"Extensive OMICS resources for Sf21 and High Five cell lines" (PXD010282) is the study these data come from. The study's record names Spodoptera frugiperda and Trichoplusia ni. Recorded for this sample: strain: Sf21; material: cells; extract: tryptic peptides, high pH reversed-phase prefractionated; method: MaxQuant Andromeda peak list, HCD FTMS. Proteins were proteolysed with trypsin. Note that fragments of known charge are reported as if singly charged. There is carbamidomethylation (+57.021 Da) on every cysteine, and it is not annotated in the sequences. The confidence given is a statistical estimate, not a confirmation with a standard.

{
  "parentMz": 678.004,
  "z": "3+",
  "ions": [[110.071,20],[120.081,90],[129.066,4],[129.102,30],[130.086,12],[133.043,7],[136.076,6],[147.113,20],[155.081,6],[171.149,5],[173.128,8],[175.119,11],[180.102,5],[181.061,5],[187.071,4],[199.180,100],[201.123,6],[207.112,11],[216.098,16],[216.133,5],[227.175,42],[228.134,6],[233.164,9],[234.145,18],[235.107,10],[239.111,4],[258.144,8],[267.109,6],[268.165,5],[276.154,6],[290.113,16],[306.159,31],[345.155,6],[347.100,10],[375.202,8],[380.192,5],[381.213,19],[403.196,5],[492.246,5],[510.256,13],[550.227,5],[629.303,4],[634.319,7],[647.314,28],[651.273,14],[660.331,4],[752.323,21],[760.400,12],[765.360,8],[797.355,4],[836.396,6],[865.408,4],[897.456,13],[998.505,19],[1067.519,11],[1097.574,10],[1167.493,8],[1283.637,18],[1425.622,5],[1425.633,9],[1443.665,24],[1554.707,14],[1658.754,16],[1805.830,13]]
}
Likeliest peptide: LLFSQCGEVTHIHEFSK
Probability correct: 99%
Modifications: only the fixed ones
Share of listed intensity explained: 72%
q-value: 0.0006
Ions assigned: 199.18 a2; 120.08 imm F; 227.18 b2; 129.10 y1-H2O; 647.31 y5; 1443.67 y12; 147.11 y1; 110.07 imm H; 998.51 y8; 381.21 y3; 1283.64 y11; 234.15 y2; 1658.75 y14; 216.10 internal-SQ; 1554.71 y13-NH3; 897.46 y7; 1805.83 y15; 510.26 y4; 760.40 y6; 130.09 y1-NH3; 207.11 internal-FS-CO; 1097.57 y9; 347.10 internal-CGE; 235.11 internal-FS; 173.13 internal-VT-CO; 133.04 imm C(cam); 201.12 internal-VT; 267.11 internal-HE; 216.13 y2-H2O; 492.25 y4-H2O; 380.19 internal-IHE; 187.07 internal-GE; 629.30 y5-H2O